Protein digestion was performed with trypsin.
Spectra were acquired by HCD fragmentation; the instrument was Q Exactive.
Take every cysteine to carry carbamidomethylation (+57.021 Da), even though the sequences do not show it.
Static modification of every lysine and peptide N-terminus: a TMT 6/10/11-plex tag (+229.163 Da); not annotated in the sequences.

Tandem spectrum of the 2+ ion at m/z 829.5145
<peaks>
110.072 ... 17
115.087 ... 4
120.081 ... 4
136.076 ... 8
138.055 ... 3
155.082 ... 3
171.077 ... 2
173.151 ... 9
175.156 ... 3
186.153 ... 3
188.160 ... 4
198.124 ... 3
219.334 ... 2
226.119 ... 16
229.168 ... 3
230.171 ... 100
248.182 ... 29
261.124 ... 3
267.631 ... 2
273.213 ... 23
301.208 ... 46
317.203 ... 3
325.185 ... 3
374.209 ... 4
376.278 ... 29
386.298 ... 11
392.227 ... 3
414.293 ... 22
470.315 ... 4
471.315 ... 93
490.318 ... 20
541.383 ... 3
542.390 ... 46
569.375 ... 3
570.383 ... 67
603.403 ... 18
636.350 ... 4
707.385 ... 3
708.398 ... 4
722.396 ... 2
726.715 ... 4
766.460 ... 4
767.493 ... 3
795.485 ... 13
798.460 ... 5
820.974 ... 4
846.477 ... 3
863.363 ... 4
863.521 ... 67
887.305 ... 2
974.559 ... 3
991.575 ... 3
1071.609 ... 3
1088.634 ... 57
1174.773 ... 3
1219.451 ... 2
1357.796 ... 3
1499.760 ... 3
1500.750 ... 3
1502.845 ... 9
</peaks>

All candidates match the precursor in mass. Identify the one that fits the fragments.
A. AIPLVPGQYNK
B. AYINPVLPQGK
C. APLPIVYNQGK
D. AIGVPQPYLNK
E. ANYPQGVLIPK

(D)

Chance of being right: 90%
Ion assignments: 136.08 is Imm-Y, 198.12 is int PQ-CO, 226.12 is int PQ, 230.17 is cleaved tag, 261.12 is int PY, 273.21 is a1+, 301.21 is b1+, 325.19 is int VPQ, 374.21 is int PYL, 376.28 is y1+, 386.30 is a2+, 414.29 is b2+, 471.32 is b3+, 490.32 is y2+, 542.39 is a4+, 570.38 is b4+, 603.40 is y3+, 766.46 is y4+, 795.49 is b6+, 863.52 is y5+, 974.56 is y6-NH3+, 991.58 is y6+, 1071.61 is y7-NH3+, 1088.63 is y7+, 1357.80 is y10+